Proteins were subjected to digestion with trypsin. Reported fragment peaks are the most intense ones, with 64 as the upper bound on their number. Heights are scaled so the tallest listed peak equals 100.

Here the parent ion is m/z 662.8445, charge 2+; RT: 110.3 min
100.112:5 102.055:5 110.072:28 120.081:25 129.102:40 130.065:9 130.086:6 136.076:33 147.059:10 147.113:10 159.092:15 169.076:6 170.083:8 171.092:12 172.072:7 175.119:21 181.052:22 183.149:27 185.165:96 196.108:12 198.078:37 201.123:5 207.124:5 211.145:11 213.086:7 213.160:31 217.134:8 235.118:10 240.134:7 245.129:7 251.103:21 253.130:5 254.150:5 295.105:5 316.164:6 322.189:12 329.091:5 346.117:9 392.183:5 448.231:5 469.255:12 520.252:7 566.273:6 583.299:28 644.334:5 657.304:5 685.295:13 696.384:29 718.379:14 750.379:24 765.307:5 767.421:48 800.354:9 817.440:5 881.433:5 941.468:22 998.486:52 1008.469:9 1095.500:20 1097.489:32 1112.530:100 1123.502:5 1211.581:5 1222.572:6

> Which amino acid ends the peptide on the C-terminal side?
Residue: arginine (R).

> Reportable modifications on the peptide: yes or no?
Affirmative: propionamide on C5.

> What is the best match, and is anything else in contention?
1) LVNGC(+71.04)ALNFFR: highly likely

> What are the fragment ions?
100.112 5 ?
102.055 5 ?
110.072 28 ?
120.081 25 imm F
129.102 40 ?
130.065 9 ?
130.086 6 ?
136.076 33 ?
147.059 10 ?
147.113 10 ?
159.092 15 ?
169.076 6 ?
170.083 8 ?
171.092 12 ?
172.072 7 internal NG
175.119 21 y_1
181.052 22 ?
183.149 27 ?
185.165 96 a_2
196.108 12 ?
198.078 37 ?
201.123 5 ?
207.124 5 ?
211.145 11 ?
213.086 7 ?
213.160 31 b_2
217.134 8 ?
235.118 10 ?
240.134 7 ?
245.129 7 ?
251.103 21 ?
253.130 5 ?
254.150 5 ?
295.105 5 ?
316.164 6 ?
322.189 12 y_2
329.091 5 ?
346.117 9 internal NGC(+71.04)
392.183 5 ?
448.231 5 ?
469.255 12 y_3
520.252 7 ?
566.273 6 y_4-NH3
583.299 28 y_4
644.334 5 ?
657.304 5 ?
685.295 13 ?
696.384 29 y_5
718.379 14 ?
750.379 24 ?
765.307 5 ?
767.421 48 y_6
800.354 9 ?
817.440 5 ?
881.433 5 ?
941.468 22 y_7
998.486 52 y_8
1008.469 9 ?
1095.500 20 y_9-NH3
1097.489 32 ?
1112.530 100 y_9
1123.502 5 ?
1211.581 5 ?
1222.572 6 ?

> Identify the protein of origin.
NADH dehydrogenase [ubiquinone] 1 alpha subcomplex subunit 8 (Ndufa8, Q9DCJ5), residues 62 to 72.

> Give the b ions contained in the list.
b2.

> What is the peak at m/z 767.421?
m/z 767.421 is assigned as y_6, that is, the last 6 residues (ALNFFR), charge 1+.

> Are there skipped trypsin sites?
Zero.